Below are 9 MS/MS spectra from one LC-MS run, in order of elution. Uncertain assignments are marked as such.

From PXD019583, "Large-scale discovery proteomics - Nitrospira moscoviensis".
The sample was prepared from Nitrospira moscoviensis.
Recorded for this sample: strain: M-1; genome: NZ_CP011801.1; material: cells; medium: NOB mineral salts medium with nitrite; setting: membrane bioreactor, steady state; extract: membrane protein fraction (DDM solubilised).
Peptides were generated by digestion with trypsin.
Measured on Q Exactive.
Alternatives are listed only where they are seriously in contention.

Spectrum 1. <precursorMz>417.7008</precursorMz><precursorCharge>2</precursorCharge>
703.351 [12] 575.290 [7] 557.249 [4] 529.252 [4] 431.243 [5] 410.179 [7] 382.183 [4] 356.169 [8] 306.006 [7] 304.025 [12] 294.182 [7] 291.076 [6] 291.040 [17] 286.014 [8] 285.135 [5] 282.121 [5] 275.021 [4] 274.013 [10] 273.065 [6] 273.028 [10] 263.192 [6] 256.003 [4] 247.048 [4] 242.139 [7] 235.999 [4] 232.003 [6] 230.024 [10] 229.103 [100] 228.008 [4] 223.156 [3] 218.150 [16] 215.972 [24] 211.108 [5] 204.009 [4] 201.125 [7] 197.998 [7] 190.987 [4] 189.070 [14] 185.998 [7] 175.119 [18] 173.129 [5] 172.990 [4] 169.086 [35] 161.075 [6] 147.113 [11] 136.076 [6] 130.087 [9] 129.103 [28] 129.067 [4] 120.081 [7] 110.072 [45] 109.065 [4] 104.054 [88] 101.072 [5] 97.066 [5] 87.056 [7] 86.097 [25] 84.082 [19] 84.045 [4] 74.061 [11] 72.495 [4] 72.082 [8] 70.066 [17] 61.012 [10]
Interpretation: MGAGSHFK (0.85)
Bond coverage: 6 of 7 | Taxon: Nitrospira moscoviensis
Ion assignments: 104.054 is immonium M; 110.072 is immonium H; 129.103 is y1-H2O+; 84.082 is immonium K-NH3; 189.070 is b2+; 703.351 is y7+; 147.113 is y1+; 130.087 is y1-NH3+; 120.081 is immonium F; 575.290 is y5+; 294.182 is y2+; 161.075 is a2+; 282.121 is int. GSH; 431.243 is y3+

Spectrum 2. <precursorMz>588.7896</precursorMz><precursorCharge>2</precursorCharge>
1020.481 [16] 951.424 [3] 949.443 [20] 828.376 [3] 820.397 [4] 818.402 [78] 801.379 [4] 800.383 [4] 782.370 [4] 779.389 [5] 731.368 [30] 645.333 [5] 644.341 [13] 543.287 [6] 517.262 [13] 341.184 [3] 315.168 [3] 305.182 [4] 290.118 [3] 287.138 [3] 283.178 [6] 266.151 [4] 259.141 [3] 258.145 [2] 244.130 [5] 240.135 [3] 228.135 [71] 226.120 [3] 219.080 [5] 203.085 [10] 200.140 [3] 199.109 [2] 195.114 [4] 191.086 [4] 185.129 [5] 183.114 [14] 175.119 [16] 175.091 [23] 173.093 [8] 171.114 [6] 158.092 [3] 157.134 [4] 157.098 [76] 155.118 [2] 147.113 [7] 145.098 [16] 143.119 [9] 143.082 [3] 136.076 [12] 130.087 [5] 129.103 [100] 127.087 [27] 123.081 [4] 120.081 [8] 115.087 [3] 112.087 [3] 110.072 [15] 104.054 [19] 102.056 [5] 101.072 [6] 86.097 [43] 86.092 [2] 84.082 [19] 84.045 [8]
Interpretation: GVAMSSTD[-18.0106]GLTR (0.80); GVAMSSTDGLT[-18.0106]R (0.05)
Taxon: Nitrospira moscoviensis
Ion assignments under the best match: 129.103 is a2+; 818.402 is y8+; 157.098 is b2+; 228.135 is b3+; 86.097 is immonium L/I; 731.368 is y7+; 175.091 is int. AM-CO; 949.443 is y9+; 104.054 is immonium M; 1020.481 is y10+; 175.119 is y1+; 644.341 is y6+; 203.085 is int. AM; 143.119 is int. VA-CO; 171.114 is int. VA; 543.287 is y5+; 219.080 is int. MS; 191.086 is int. MS-CO; 801.379 is y8-NH3+; 200.140 is a3+; 259.141 is y2-NH3+; 112.087 is immonium R-NH3; 290.118 is int. AMS; 158.092 is y1-NH3+

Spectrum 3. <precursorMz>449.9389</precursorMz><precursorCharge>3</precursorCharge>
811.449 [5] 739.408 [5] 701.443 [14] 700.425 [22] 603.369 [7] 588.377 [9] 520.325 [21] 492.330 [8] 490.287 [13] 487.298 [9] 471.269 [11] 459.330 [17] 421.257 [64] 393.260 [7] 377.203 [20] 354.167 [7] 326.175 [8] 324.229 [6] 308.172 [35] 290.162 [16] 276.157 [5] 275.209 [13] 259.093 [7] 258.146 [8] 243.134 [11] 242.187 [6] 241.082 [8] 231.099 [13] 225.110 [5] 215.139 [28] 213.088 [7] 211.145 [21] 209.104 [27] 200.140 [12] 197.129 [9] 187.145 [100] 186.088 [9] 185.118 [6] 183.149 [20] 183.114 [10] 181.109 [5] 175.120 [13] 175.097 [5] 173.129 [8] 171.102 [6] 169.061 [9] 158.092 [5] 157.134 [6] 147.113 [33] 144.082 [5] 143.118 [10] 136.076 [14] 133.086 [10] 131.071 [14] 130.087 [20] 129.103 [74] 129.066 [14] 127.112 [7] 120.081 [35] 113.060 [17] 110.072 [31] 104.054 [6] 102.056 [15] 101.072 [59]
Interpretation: HAVLVQPLLTEK (0.99)
Bond coverage: 10 of 11 | Taxon: Nitrospira moscoviensis
Ion assignments: 129.103 is y1-H2O+; 421.257 is b4+; 101.072 is immonium Q; 308.172 is b3+; 147.113 is y1+; 110.072 is immonium H; 209.104 is b2+; 700.425 is y6+; 520.325 is b5+; 130.087 is y1-NH3+; 377.203 is y3+; 290.162 is b3-H2O+; 102.056 is immonium E; 490.287 is y4+; 492.330 is a5+; 258.146 is y2-H2O+; 603.369 is y5+; 393.260 is a4+; 324.229 is int. PLL; 181.109 is a2+; 276.157 is y2+; 811.449 is y7-NH3+

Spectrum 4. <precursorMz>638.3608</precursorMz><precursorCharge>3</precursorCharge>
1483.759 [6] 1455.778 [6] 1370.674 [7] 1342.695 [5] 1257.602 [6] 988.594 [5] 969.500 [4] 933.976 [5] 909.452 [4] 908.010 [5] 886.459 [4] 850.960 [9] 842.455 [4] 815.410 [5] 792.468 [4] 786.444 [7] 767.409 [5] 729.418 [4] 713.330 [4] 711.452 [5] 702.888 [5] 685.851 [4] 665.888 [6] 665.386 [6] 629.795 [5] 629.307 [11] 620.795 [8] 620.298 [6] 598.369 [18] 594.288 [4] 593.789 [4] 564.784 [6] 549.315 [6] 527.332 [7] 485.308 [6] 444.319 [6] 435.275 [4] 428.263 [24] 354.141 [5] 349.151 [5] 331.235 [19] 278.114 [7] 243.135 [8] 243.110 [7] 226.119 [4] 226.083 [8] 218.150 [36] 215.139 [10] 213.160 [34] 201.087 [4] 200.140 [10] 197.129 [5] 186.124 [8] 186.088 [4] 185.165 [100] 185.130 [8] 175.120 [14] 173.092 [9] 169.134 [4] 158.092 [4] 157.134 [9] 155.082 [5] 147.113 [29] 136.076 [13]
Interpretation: VLENQANRPVYNALLAK (0.99)
Bond coverage: 10 of 16 | Taxon: Nitrospira moscoviensis
Ion assignments: 185.165 is a2+; 218.150 is y2+; 213.160 is b2+; 147.113 is y1+; 331.235 is y3+; 136.076 is immonium Y; 215.139 is int. LE-CO; 200.140 is y2-H2O+; 850.960 is y15++; 157.134 is int. AL-CO; 185.130 is int. AL; 243.135 is int. LE; 786.444 is y14++; 278.114 is int. YN; 243.110 is int. NQ; 665.888 is y12++ iso1; 444.319 is y4+; 665.386 is y12++; 197.129 is int. PV; 988.594 is y9+; 349.151 is int. YNA; 792.468 is y7+; 169.134 is int. PV-CO; 729.418 is y13++; 186.088 is int. AN; 842.455 is y15-NH3++; 158.092 is int. AN-CO

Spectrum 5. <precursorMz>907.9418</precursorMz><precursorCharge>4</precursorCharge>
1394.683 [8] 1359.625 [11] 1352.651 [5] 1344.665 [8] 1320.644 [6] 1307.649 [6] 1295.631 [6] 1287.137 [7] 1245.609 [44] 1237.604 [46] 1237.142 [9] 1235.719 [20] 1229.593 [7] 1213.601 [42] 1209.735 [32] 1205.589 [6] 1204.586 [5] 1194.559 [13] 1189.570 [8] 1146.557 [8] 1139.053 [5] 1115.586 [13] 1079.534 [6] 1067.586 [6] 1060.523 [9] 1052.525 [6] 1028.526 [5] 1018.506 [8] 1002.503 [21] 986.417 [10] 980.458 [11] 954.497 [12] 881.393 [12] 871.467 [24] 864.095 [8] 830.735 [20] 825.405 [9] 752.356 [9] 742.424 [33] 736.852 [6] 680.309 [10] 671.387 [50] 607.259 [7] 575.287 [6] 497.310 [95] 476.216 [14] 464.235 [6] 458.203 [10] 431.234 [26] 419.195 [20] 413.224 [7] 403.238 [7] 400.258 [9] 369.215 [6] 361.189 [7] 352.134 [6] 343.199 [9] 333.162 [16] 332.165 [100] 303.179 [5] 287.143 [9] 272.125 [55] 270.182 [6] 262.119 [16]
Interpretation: SMLVM[+15.9949]GFGVDVPTGDTNERDSTGKIMEAPTQLGR picked at isotope +3 (0.85); SMLVMGFGVDVPTGDTNERDSTGKIM[+15.9949]EAPTQLGR picked at isotope +3 (0.05)
Bond coverage: 11 of 33 | Taxon: Nitrospira moscoviensis
Ion assignments under the best match: 332.165 is b3+; 272.125 is int. GVD; 671.387 is y6+; 1237.604 is y23++; 742.424 is y7+; 431.234 is b4+; 871.467 is y8+; 1002.503 is y9+; 419.195 is int. FGVD; 262.119 is int. GFG; 1115.586 is y10+; 400.258 is int. TGKI; 825.405 is y23+++; 343.199 is int. TQL; 1344.665 is y25++; 403.238 is a4+; 361.189 is int. GFGV; 1287.137 is y24++; 413.224 is b4-H2O+; 1052.525 is y19++; 352.134 is int. M[+15.9949]GF

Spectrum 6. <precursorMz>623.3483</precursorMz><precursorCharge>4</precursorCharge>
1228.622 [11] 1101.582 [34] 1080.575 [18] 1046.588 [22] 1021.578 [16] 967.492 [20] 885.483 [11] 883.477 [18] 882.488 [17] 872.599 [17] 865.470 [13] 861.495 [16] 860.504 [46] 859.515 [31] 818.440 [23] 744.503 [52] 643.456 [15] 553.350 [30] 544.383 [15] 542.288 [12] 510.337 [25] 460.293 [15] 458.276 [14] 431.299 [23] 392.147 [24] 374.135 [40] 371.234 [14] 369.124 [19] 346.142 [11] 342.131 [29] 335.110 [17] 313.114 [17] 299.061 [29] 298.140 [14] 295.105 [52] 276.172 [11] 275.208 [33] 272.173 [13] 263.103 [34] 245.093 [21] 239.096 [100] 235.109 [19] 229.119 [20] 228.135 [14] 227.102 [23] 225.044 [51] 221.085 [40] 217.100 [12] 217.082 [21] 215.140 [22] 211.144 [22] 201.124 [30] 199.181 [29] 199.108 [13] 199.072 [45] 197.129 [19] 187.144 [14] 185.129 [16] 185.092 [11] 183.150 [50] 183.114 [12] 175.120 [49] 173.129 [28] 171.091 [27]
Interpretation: [+27.9949]-FSELTRPIASPEDFKTVIGVKK (0.35)
Ion assignments: 744.503 is y7+; 374.135 is b3-H2O+; 263.103 is b2+; 275.208 is y2+; 342.131 is int. PED; 510.337 is y9++; 392.147 is b3+; 431.299 is y4+; 245.093 is b2-H2O+; 235.109 is a2+; 872.599 is y8+; 643.456 is y6+; 544.383 is y5+

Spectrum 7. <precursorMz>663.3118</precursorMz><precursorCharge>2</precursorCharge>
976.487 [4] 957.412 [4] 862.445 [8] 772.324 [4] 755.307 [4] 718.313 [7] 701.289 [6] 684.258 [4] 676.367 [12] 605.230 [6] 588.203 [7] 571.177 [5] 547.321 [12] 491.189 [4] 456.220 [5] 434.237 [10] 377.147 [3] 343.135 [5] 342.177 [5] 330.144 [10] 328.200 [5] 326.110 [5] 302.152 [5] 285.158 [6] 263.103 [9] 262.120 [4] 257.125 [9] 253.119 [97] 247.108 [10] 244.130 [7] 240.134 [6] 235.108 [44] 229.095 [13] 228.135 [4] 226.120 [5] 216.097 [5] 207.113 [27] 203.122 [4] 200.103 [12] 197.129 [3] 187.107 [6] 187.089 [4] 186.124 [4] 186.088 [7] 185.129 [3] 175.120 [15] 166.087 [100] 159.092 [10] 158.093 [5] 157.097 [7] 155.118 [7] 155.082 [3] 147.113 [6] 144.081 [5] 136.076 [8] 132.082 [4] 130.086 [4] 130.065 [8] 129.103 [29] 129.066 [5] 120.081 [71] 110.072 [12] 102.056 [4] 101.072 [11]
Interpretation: DFNNNLAQGVSF (0.99)
Bond coverage: 7 of 11 | Taxon: Nitrospira moscoviensis
Ion assignments: 166.087 is y1+; 253.119 is y2+; 120.081 is immonium F; 235.108 is a2+; 129.103 is int. GV-CO; 229.095 is int. NN; 200.103 is int. AQ; 101.072 is immonium Q; 263.103 is b2+; 257.125 is int. AQG; 186.088 is int. QG; 718.313 is b6+; 588.203 is b5-NH3+; 244.130 is int. GVS; 157.097 is int. GV; 605.230 is b5+; 701.289 is b6-NH3+; 285.158 is int. QGV; 187.107 is int. VS; 226.120 is int. GVS-H2O; 456.220 is int. NNNL; 342.177 is int. NNL; 158.093 is int. QG-CO; 343.135 is int. NNN; 491.189 is b4+; 262.120 is int. FN; 228.135 is int. NL; 772.324 is b7-NH3+; 957.412 is b9-NH3+; 185.129 is int. LA; 377.147 is b3+

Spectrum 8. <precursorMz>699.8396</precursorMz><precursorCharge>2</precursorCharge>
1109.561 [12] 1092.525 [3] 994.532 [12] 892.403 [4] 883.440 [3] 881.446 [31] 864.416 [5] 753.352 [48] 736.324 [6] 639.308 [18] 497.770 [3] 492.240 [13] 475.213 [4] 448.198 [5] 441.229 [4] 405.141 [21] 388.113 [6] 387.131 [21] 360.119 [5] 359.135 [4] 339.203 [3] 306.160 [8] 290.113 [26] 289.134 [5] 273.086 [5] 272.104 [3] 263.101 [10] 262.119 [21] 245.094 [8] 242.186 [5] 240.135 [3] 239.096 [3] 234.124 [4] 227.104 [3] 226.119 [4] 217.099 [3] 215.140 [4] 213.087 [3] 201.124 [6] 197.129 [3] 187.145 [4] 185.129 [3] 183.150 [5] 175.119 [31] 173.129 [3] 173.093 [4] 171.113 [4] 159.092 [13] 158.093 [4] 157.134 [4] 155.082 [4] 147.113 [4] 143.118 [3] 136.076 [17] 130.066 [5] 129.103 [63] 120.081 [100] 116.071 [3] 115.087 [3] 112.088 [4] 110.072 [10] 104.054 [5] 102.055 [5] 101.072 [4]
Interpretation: [+27.9949]-NFDLKNFWMR (0.80)
Ion assignments: 120.081 is immonium F; 753.352 is y5+; 175.119 is y1+; 881.446 is y6+; 290.113 is b2+; 405.141 is b3+; 387.131 is b3-H2O+; 262.119 is a2+; 639.308 is y4+; 492.240 is y3+; 159.092 is immonium W; 994.532 is y7+; 1109.561 is y8+; 263.101 is int. FD; 306.160 is y2+; 736.324 is y5-NH3+; 388.113 is b3-NH3+; 448.198 is int. NFW; 242.186 is int. LK; 289.134 is y2-NH3+; 864.416 is y6-NH3+; 273.086 is b2-NH3+; 104.054 is immonium M; 475.213 is y3-NH3+; 441.229 is y6++; 158.093 is y1-NH3+; 112.088 is immonium R-NH3; 497.770 is y7++; 272.104 is b2-H2O+; 1092.525 is y8-NH3+

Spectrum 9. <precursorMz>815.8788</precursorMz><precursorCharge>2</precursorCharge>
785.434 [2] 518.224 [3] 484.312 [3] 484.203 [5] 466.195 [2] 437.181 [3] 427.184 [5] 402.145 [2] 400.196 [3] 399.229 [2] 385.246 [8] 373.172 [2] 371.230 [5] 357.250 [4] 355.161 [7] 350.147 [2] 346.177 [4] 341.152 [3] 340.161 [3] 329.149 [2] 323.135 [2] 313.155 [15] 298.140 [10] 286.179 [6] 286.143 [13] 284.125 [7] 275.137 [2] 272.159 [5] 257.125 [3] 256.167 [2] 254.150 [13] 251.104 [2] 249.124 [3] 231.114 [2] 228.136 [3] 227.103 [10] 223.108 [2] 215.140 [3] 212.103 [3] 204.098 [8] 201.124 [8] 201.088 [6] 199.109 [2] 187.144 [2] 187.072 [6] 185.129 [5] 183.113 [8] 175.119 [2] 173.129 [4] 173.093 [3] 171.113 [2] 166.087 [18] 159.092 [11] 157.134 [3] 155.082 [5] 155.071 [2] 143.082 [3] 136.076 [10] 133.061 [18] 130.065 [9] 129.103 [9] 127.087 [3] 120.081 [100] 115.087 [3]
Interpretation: LGDISYWGPEAEFF (0.35)
Ion assignments: 120.081 is immonium F; 166.087 is y1+; 313.155 is y2+; 286.143 is b3+; 159.092 is immonium W; 298.140 is int. PEA; 136.076 is immonium Y; 284.125 is int. GPE; 355.161 is int. GPEA; 371.230 is a4+; 427.184 is int. PEAE; 437.181 is int. SYW; 373.172 is int. GDIS; 171.113 is b2+; 399.229 is b4+